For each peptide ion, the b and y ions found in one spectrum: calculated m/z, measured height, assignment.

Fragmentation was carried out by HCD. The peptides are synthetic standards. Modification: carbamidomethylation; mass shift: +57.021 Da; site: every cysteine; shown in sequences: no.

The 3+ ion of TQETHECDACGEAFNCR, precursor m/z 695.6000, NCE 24
-----
[175.119, 4.0] y1
[230.114, 20.0] b2
[298.634, 5.0] y4++
[334.153, 3.0] y5++
[335.150, 6.0] y2
[359.156, 2.0] b3
[398.674, 2.0] y6++
[449.193, 28.0] y3
[460.204, 1.0] b4
[501.185, 30.0] b8++
[507.200, 24.0] y8++
[536.704, 24.0] b9++
[542.719, 2.0] y9++
[596.261, 69.0] y4
[597.263, 13.0] b5
[600.232, 2.0] y10++
[616.719, 10.0] b10++
[645.230, 9.0] b11++
[667.298, 91.0] y5
[709.751, 22.0] b12++
[726.305, 5.0] b6
[745.270, 9.0] b13++
[796.341, 27.0] y6
[813.298, 7.0] y13++
[853.362, 100.0] y7
[863.822, 7.0] y14++
[886.336, 5.0] b7
[928.343, 39.0] y15++
[1001.363, 15.0] b8
[1013.393, 39.0] y8
[1072.400, 53.0] b9
[1084.430, 5.0] y9
[1199.457, 2.0] y10
[1232.431, 9.0] b10
[1289.452, 5.0] b11
[1418.495, 2.0] b12
-----

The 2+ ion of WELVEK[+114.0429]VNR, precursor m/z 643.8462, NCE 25
-----
[175.119, 6.0] y1
[289.162, 14.0] y2
[316.129, 75.0] b2
[380.209, 2.0] y5++
[388.230, 14.0] y3
[429.213, 36.0] b3
[429.743, 2.0] y6++
[486.285, 23.0] y7++
[528.282, 12.0] b4
[550.807, 6.0] y8++
[630.368, 20.0] y4
[657.324, 5.0] b5
[759.411, 70.0] y5
[858.479, 56.0] y6
[899.462, 5.0] b6
[971.563, 100.0] y7
[998.531, 7.0] b7
[1100.606, 18.0] y8
[1112.573, 6.0] b8
-----

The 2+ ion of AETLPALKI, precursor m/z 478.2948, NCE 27
-----
[132.102, 6.0] y1
[201.087, 47.0] b2
[260.197, 20.0] y2
[271.189, 11.0] y5++
[302.135, 33.0] b3
[373.281, 6.0] y3
[412.747, 1.0] b8++
[415.219, 3.0] b4
[444.318, 4.0] y4
[541.371, 100.0] y5
[654.455, 16.0] y6
[696.393, 1.0] b7
[755.503, 54.0] y7
[824.488, 1.0] b8
[884.545, 3.0] y8
-----